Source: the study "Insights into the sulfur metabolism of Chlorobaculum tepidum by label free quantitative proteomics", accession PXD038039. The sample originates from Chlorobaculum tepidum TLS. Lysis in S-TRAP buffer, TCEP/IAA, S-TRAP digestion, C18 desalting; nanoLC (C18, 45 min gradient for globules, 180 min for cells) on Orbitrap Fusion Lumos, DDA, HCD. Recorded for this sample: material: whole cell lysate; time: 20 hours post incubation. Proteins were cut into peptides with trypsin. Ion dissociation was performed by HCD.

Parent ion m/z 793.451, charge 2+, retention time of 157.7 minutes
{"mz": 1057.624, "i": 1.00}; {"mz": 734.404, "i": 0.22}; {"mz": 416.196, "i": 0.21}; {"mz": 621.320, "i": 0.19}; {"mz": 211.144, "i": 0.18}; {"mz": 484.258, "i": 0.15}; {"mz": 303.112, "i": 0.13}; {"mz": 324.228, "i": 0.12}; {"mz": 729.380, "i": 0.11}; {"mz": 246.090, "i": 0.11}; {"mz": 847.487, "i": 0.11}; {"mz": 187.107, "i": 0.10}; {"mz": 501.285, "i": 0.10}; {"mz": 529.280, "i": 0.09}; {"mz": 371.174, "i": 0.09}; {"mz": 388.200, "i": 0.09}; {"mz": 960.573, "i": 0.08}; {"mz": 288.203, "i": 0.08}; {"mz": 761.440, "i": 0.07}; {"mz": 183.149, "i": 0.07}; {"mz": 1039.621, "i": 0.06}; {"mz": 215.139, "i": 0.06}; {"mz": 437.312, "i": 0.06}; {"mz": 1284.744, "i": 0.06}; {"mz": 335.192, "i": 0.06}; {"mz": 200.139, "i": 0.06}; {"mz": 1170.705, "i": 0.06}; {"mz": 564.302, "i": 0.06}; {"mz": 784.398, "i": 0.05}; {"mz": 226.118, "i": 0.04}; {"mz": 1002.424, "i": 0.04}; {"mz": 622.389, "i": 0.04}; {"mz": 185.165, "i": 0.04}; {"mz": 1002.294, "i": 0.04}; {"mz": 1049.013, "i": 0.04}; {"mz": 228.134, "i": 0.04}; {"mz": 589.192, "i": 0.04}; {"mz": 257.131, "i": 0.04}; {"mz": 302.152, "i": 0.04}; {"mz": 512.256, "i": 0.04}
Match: LGMNIPLIIGGATTSK (prob. 99%)
PTMs: none
Formula: C70H124N18O21S
Calculated mass: 1584.8909 Da
Cleavages seen: 9 of 15
Protein: Methionine synthase (metH, Q8KBD1)
Species: Chlorobaculum tepidum
Observed mass: 1584.887 Da
Order not shown by the fragments: L1-M3, G11-T13, T14-K16
Peaks accounted for: 1057.62 y11 | 734.40 y8 | 416.20 b4 | 621.32 y7 | 211.14 internal IP | 303.11 internal GMN | 324.23 internal IPL | 246.09 internal MN | 847.49 y9 | 501.29 a5 | 529.28 b5 | 388.20 a4 | 960.57 y10 | 183.15 internal IP-CO | 1039.62 y11-H2O | 437.31 internal IPLI | 1284.74 y13 | 335.19 y3 | 200.14 internal NI-CO | 1170.71 y12 | 564.30 y6 | 228.13 internal NI | 302.15 b3 | 512.26 b5-NH3